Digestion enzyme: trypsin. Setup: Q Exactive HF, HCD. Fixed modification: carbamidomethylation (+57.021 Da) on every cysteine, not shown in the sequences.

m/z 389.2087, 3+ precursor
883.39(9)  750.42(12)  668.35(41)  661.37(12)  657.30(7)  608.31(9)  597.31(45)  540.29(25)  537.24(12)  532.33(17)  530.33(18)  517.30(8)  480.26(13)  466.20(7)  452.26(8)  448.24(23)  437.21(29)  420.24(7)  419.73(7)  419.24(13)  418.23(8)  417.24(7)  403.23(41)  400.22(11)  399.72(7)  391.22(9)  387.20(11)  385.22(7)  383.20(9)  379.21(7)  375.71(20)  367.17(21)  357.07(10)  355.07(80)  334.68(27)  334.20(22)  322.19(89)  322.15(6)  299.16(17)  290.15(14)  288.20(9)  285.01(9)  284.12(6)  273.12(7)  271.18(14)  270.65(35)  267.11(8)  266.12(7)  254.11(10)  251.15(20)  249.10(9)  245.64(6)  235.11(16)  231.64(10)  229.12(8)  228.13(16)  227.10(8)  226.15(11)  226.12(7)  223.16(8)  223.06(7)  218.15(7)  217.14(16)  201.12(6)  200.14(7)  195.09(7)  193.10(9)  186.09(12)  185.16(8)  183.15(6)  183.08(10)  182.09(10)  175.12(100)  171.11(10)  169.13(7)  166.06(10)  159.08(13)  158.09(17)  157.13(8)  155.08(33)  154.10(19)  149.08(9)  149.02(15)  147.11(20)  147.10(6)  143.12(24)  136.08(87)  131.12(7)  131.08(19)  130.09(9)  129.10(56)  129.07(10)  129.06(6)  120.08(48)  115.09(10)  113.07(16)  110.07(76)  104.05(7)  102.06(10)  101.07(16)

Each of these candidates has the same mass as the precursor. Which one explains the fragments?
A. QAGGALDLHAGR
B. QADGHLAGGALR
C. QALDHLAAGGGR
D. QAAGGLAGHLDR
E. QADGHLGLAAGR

Candidate D: QAAGGLAGHLDR. b and y ions with a match: 4 for A, 2 for B, 1 for C, 12 for D and 1 for E.

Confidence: 99%
Identified fragments:
mz,ion
175.12,y1
290.15,y2
403.23,y3
540.29,y4
270.65,y4 2+
597.31,y5
299.16,y5 2+
668.35,y6
334.68,y6 2+
391.22,y7 2+
419.73,y8 2+
448.24,y9 2+
158.09,y1-NH3
273.12,y2-NH3
385.22,y3-H2O
182.09,b2-H2O
183.08,b2-NH3
254.11,b3-NH3
480.26,b6-H2O
608.31,b8-H2O
101.07,a1
383.20,parent-H2O 3+
186.09,AGG internal
228.13,GGL internal
266.12,AGH internal
379.21,LAGH internal
110.07,H immonium